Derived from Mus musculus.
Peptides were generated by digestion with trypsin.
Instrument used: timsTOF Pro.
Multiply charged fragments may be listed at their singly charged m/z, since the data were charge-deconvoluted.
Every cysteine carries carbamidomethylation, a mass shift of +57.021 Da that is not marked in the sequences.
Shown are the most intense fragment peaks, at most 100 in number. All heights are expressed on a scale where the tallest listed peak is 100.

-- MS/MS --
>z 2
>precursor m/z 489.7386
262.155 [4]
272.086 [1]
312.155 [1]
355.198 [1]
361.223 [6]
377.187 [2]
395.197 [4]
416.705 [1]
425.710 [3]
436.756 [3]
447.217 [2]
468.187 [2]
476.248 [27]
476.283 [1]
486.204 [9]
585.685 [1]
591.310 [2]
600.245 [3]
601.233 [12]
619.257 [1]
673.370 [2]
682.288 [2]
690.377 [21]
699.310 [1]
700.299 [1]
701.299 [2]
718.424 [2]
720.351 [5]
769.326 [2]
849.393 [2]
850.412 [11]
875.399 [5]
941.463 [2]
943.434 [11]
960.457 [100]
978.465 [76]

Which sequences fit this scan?
QCK[hydroxyisobutyryl]DVSR - 0.90

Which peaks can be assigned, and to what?
262.155: y2 | 361.223: y3 | 476.248: y4 | 690.377: y5 | 850.412: y6 | 425.710: y6^2 | 416.705: y6-H2O^2 | 486.204: b3-NH3 | 600.245: b4-H2O | 601.233: b4-NH3 | 699.310: b5-H2O | 700.299: b5-NH3 | 978.465: precursor

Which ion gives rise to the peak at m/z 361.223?
m/z 361.223 is assigned as y3, that is, the last 3 residues (VSR), charge 1+.

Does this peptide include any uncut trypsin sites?
Zero missed sites.

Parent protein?
Clathrin light chain B (Cltb, Q6IRU5), residues 208 to 214.